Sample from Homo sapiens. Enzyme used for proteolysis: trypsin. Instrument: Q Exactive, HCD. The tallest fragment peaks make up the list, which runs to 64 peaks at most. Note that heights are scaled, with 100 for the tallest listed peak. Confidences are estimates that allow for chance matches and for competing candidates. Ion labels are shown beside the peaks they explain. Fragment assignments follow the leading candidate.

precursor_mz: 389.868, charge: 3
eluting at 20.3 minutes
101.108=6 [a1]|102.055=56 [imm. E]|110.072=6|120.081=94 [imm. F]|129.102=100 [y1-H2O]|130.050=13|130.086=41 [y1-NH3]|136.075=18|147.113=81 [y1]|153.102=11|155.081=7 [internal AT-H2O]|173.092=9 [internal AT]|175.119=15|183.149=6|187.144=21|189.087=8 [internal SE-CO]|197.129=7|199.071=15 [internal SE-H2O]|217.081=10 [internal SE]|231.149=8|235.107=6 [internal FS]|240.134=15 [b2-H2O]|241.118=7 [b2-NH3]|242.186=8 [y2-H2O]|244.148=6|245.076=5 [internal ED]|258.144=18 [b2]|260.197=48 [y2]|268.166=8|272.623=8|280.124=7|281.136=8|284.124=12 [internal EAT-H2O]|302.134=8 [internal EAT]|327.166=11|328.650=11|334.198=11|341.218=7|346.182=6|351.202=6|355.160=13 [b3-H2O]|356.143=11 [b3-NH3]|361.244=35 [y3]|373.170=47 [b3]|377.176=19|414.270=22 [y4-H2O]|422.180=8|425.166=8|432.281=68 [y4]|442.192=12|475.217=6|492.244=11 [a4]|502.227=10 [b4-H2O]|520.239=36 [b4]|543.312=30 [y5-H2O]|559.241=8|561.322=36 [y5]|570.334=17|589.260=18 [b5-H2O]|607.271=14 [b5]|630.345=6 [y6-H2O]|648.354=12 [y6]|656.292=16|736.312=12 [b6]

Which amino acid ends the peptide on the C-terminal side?
It is lysine (K).

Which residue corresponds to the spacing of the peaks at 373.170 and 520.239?
The spacing of 147.069 matches phenylalanine (F), whose residue mass is 147.068.

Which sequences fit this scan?
KEDFSEATLK - 0.99

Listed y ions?
y1, y2, y3, y4, y5 and y6.